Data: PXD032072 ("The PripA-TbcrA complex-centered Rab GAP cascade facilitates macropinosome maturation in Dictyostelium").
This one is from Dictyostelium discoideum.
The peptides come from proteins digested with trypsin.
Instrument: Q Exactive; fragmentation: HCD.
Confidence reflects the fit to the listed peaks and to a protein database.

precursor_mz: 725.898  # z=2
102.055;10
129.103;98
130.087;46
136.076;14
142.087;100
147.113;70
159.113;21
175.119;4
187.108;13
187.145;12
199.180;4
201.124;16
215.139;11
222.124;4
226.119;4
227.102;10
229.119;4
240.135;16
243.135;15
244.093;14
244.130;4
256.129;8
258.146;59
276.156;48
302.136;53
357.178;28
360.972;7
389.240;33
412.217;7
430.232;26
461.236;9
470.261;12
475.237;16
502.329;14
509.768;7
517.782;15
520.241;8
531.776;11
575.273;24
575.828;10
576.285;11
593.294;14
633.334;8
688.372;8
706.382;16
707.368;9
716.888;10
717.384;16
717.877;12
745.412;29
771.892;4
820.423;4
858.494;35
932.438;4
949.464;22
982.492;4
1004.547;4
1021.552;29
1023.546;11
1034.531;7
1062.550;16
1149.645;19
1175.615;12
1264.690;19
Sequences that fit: {"K(cm)DKYINELLEK": "likely"}
Ion assignments: 147.113 is y1 | 276.156 is y2 | 389.240 is y3 | 502.329 is y4 | 745.412 is y6 | 858.494 is y7 | 1021.552 is y8 | 1149.645 is y9 | 1264.690 is y10 | 302.136 is b2 | 430.232 is b3 | 593.294 is b4 | 706.382 is b5 | 820.423 is b6 | 949.464 is b7 | 475.237 is b7^2+ | 1062.550 is b8 | 531.776 is b8^2+ | 129.103 is y1-H2O | 130.087 is y1-NH3 | 258.146 is y2-H2O | 412.217 is b3-H2O | 688.372 is b5-H2O | 932.438 is b7-NH3 | 159.113 is a1 | 716.888 is prec-H2O^2+ | 717.384 is prec-NH3^2+ | 215.139 is int(EL-CO) | 243.135 is int(EL) | 244.093 is int(NE) | 244.130 is int(DK) | 357.178 is int(INE) | 470.261 is int(INEL) | 520.241 is int(YINE) | 102.055 is imm(E) | 136.076 is imm(Y)